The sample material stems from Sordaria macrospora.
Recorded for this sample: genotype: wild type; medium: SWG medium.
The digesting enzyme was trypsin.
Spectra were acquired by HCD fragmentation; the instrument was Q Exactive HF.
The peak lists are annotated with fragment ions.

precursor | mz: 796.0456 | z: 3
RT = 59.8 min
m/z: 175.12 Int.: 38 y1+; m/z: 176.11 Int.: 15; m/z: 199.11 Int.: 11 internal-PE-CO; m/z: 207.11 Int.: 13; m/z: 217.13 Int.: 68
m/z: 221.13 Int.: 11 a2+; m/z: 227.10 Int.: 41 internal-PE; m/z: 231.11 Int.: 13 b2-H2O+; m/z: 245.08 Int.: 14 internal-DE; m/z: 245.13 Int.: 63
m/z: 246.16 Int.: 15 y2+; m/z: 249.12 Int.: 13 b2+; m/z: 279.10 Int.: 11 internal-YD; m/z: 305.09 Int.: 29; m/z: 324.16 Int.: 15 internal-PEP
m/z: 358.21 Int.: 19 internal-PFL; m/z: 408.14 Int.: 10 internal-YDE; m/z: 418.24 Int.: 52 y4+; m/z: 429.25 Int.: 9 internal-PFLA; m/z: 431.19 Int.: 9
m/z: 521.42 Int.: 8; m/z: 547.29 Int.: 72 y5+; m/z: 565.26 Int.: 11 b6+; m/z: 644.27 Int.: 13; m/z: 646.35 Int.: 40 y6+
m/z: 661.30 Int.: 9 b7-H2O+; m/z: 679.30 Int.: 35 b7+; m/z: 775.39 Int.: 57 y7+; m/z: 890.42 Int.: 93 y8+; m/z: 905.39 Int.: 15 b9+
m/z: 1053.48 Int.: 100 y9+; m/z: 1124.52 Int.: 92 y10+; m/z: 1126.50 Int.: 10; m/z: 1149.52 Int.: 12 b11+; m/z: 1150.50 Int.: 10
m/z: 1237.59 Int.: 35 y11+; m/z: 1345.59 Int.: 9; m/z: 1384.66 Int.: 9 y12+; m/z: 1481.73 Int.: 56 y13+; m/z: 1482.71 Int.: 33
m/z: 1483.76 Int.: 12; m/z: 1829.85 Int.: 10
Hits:
1. FTASSANPEPFLAYDEVETAAR | near certain
PTMs: none
Molecular formula: C106H156N26O37
Mass error: +1.0 ppm
Cleavages seen: 15 of 21
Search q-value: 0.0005
Measured neutral mass: 2385.115 Da
Residues whose order the peaks leave open: F1-T2, A3-A6, P8-E9, T19-A20